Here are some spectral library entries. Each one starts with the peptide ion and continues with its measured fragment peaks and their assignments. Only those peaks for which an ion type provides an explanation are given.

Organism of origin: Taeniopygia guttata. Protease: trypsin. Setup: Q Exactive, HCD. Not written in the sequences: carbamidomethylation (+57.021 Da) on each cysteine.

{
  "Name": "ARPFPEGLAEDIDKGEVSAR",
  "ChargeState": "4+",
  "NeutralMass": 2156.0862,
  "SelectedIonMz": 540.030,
  "mz": [158.093,159.076,171.113,173.092,175.119,186.124,199.107,201.088,211.119,227.102,228.144,242.150,244.130,245.077,316.112,333.188,432.257,444.271,472.267,545.276,609.799,618.320,645.323,698.363,730.367,746.417,755.384,861.441,868.467,974.521,1089.545],
  "intensity": [11,16,18,27,39,22,13,24,22,21,15,13,20,12,27,22,22,25,100,12,12,68,19,24,11,36,77,38,22,11,14],
  "ann": ["y_1-NH3","internal SA","internal GL","internal AE-CO","y_1","internal KG","internal PE-CO","internal AE","b_2-NH3","internal PE","b_2","internal GLA","internal DK","internal ED","internal AED","y_3","y_4","a_4","b_4","y_10++","y_11++","y_6","y_12++","b_6","y_14++","y_7","b_7","y_8","b_8","y_9","y_10"]
}
Probability correct: 0.99

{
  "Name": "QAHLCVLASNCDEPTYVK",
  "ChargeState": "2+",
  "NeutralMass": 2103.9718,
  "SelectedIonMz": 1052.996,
  "mz": [147.113,246.182,251.150,319.150,320.134,337.162,409.245,450.246,593.243,607.346,692.316,709.337,736.385,805.400,822.415,876.426,1043.984,1212.510,1283.550,1396.628,1481.619,1495.692,1655.709,1768.818],
  "intensity": [48,15,19,11,47,100,17,20,16,87,18,28,43,25,21,13,14,57,76,42,16,14,50,15],
  "ann": ["y_1","y_2","internal HL","b_3-H2O","b_3-NH3","b_3","y_3","b_4","b_5-NH3","y_5","b_6-NH3","b_6","y_6","b_7-NH3","b_7","b_8-NH3","p-H2O++","y_10","y_11","y_12","b_13-NH3","y_13","y_14","y_15"]
}
Probability correct: 0.99

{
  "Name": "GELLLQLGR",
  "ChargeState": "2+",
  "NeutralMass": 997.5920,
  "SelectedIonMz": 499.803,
  "mz": [84.045,86.097,101.071,102.055,159.076,175.120,187.071,272.160,300.155,473.281,586.368,699.450],
  "intensity": [10,100,4,5,4,5,6,3,6,4,9,4],
  "ann": ["immonium E-H2O","immonium L/I","immonium Q","immonium E","a_2","y_1","b_2","a_3","b_3","y_4","y_5","y_6"]
}
Probability correct: 0.98

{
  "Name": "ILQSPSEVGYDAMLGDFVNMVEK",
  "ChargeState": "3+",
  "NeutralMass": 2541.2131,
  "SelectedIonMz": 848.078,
  "mz": [193.097,199.180,214.119,216.098,221.092,227.175,242.150,246.090,258.145,276.155,279.098,286.140,336.118,345.158,355.234,375.223,407.155,413.205,435.187,442.268,506.269,620.307,719.376,737.386,755.394,854.462,866.445,911.483,981.470,1038.491,1151.578,1189.571,1242.603,1260.608,1282.618],
  "intensity": [9,22,6,8,9,16,6,6,13,16,9,10,20,11,16,16,6,8,9,9,12,30,23,7,10,19,22,11,24,100,32,13,6,25,11],
  "ann": ["internal GY-CO","a_2","internal VN","internal QS","internal GY","b_2","internal LQ","internal NM","y_2-H2O","y_2","internal YD","internal EVG","internal GYD","internal VNM","b_3","y_3","internal GYDA","internal PSEV","internal VGYD","b_4","y_4","y_5","y_6","b_7-H2O","b_7","b_8","y_7","b_9","y_8","y_9","y_10","b_11","b_12-H2O","b_12","y_11"]
}
Probability correct: 0.99

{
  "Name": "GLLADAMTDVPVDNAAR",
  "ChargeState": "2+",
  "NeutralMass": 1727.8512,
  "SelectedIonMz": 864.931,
  "mz": [143.117,158.092,159.077,171.112,175.119,185.128,186.087,187.070,197.128,199.180,217.081,227.174,230.077,258.108,284.195,431.237,672.333,742.385,841.452,956.478,1057.523,1188.571,1259.598,1374.629,1445.663],
  "intensity": [25,6,7,32,53,7,15,18,8,17,6,17,7,9,36,29,6,100,36,29,49,42,24,26,8],
  "ann": ["a_2","y_1-NH3","internal AD-CO","b_2","y_1","internal LA","internal NA","internal AD","internal VP","internal LL-CO","internal TD","internal LL","internal DN","internal ADA","b_3","y_4","b_7","y_7","y_8","y_9","y_10","y_11","y_12","y_13","y_14"]
}
Probability correct: 0.99

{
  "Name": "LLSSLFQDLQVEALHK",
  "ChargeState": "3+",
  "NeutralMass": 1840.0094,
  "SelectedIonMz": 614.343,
  "mz": [129.102,130.087,147.113,199.181,227.175,270.144,284.172,288.155,468.291,597.333,696.399,824.461,1052.569],
  "intensity": [44,26,25,100,55,24,11,6,10,13,15,6,11],
  "ann": ["y_1-H2O","y_1-NH3","y_1","a_2","b_2","internal LSS-H2O","y_2","internal LSS","y_4","y_5","y_6","y_7","y_9"]
}
Probability correct: 0.99